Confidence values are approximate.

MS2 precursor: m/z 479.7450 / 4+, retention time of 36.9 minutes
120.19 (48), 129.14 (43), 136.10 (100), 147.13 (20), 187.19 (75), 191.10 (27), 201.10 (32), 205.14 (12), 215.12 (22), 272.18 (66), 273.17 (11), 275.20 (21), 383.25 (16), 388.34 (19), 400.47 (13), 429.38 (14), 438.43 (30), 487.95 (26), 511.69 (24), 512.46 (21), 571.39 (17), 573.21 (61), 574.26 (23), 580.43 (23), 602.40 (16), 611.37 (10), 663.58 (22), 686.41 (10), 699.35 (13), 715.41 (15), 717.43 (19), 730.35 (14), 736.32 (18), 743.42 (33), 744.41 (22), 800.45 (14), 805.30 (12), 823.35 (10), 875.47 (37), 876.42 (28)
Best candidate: KEEADYSAFGTDTLIKK (confidence 0.99)
Explained intensity: 53%; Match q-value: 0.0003; Protein: Partitioning defective 6 homolog beta (PARD6B, Q9BYG5); Organism: Homo sapiens; Observed mass: 1914.951 Da
Peak identities:
- 120.19: immonium F
- 129.14: y1-H2O+
- 136.10: immonium Y
- 147.13: y1+
- 275.20: y2+
- 388.34: y3+
- 429.38: y8-H2O++
- 438.43: y8++
- 511.69: y9++
- 573.21: b5+
- 574.26: b5+ isotope
- 602.40: y5+
- 699.35: b13-H2O++ or y6-H2O+
- 717.43: y6+
- 730.35: y13++
- 736.32: b6+
- 800.45: y7-H2O+
- 805.30: b7-H2O+
- 823.35: b7+
- 875.47: y8+

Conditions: Derived from Homo sapiens. Sample details: strain: HEK; material: cell lysate; extract: GFP-Trap immunoprecipitation, on-bead trypsin/LysC digest; time: 2 days after transfection. Digestion: trypsin. Tandem mass spectra were obtained on Orbitrap Fusion by means of HCD fragmentation. Low-resolution MS/MS; allow 0.5 m/z on fragment masses.